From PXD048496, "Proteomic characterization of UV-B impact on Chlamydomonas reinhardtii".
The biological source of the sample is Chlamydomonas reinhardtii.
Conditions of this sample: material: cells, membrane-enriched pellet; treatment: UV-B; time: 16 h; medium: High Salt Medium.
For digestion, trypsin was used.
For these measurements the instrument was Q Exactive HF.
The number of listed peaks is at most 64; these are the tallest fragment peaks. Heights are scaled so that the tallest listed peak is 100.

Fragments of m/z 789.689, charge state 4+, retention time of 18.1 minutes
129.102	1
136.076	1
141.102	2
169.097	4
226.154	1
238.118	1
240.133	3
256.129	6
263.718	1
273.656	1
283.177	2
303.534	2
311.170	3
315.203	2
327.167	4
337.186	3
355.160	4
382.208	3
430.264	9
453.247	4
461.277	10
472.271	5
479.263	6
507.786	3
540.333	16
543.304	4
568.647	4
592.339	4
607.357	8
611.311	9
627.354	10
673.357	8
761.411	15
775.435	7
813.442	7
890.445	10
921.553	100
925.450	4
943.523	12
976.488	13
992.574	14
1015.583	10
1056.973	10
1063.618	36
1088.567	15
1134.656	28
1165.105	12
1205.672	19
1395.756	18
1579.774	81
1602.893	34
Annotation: 315.203 = y3; 921.553 = y10; 461.277 = y10++; 992.574 = y11; 1063.618 = y12; 1134.656 = y13; 1602.893 = y19; 256.129 = b3; 327.167 = b4; 129.102 = y1-H2O; 238.118 = b3-H2O; 240.133 = internal APA; 311.170 = internal APAA; 337.186 = internal APAP; 382.208 = internal PAAAA; 453.247 = internal PAAAAA; 479.263 = internal PAPAAA
Possible identities:
1. SAPAPAAAKPAPAPAAAAAPASAAAAAAPAAAAPKPAK (low)